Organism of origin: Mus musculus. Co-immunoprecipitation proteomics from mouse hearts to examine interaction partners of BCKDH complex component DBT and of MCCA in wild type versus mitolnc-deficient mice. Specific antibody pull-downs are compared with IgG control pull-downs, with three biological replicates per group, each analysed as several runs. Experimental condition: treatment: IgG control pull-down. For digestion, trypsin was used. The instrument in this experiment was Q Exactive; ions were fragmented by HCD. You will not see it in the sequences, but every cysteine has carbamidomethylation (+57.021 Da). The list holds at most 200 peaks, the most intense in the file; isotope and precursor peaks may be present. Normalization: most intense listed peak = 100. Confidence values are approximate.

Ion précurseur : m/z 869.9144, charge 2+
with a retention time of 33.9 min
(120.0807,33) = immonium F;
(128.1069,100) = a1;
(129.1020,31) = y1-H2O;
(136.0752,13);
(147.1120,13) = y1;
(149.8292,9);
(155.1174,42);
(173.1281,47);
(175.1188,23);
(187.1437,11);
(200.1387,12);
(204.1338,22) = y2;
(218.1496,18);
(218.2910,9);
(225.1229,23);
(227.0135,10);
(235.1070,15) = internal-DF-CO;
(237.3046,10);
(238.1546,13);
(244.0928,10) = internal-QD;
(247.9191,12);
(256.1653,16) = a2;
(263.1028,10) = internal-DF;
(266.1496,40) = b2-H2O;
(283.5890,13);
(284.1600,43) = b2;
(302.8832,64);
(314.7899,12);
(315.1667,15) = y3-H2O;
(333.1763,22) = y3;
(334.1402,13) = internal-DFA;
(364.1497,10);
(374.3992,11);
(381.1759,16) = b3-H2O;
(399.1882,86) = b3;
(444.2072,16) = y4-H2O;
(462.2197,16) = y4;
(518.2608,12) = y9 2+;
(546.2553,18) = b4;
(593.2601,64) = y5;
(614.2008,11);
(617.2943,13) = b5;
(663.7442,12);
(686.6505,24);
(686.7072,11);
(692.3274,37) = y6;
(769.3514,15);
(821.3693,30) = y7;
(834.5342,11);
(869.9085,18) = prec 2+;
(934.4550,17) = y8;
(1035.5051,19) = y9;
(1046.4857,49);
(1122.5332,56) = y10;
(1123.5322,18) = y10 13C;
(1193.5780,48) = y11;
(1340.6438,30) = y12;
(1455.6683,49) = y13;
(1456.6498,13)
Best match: (+42.01)-LQDFASTIEVMEEGK [likely, 80%] or something else [unlikely, 20%]
Precursor neutral mass: 1737.814 Da